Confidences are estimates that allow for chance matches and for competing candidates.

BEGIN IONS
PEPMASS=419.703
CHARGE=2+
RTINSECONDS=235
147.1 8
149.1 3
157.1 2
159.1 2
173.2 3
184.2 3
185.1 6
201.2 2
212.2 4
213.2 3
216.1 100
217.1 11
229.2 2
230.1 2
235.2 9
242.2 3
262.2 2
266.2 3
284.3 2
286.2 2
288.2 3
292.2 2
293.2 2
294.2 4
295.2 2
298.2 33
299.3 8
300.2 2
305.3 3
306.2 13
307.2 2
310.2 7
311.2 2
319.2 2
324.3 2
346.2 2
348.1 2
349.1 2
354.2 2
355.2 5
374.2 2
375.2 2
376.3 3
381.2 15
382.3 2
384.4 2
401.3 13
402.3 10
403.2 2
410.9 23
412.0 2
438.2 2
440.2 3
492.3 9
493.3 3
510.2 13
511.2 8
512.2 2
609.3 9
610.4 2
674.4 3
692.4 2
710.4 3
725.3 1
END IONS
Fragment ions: 147.1: y1+, 310.2: y2+, 381.2: y3+, 510.2: y4+, 609.3: y5+, 305.3: y5++, 710.4: y6+, 293.2: y2-NH3+, 492.3: y4-H2O+, 212.2: b2-H2O+, 440.2: b4-H2O+, 674.4: b6-H2O+, 410.9: precursor-H2O++, 382.3: y3+ isotope, 610.4: y5+ isotope
Candidate: QTVEAM(diox)K 90%
Modified residues: dioxidation on M6
Formula: C33H59N9O14S
Calculated mass: 837.3902 Da
Bonds covered: 6 of 6
Neutral mass: 837.391 Da

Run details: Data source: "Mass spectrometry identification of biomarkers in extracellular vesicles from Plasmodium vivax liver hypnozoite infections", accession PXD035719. Sample details: material: plasma extracellular vesicles. Proteins were digested with trypsin. Acquisition details: instrument Orbitrap Fusion Lumos, fragmentation HCD. Fragments were measured at unit resolution, so match them within 0.5 m/z.